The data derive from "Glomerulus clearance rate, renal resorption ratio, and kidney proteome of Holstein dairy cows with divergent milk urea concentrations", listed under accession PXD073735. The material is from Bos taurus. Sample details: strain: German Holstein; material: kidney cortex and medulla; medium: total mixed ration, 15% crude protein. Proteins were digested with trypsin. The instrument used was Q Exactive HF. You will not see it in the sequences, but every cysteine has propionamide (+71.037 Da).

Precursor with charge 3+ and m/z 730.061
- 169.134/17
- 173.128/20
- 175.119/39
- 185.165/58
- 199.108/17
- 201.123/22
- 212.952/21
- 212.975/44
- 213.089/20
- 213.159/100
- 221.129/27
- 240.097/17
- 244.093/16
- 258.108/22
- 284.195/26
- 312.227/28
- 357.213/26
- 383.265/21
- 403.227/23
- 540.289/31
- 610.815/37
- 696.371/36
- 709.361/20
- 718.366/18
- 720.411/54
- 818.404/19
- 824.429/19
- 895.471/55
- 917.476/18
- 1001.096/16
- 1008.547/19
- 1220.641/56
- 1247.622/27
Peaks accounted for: y1 at 175.119, y3 at 403.227, y4 at 540.289, y6 at 696.371, y7 at 824.429, y8 at 895.471, y9 at 1008.547, y11 at 1220.641, y11++ at 610.815, y13++ at 718.366, b2 at 213.159, b3 at 312.227, b4 at 383.265, y13-H2O++ at 709.361, a2 at 185.165, internal-EQ-H2O at 240.097, internal-EQ at 258.108, internal-LVA at 284.195
Candidates, best first:
  VLVALEQQSPDIAQGVHLDR [confident]
Modifications: none
Chemical formula: C95H158N28O31
Monoisotopic mass: 2187.1648 Da
Backbone bonds with an ion: 12 of 19
Protein match: S-adenosylmethionine synthase (MAT2A, A0A3Q1MZ37)
Residues: 106-125
Residues whose order the peaks leave open: V1-L2, L5-Q7, Q8-S9, P10-D11, G15-V16, L18-D19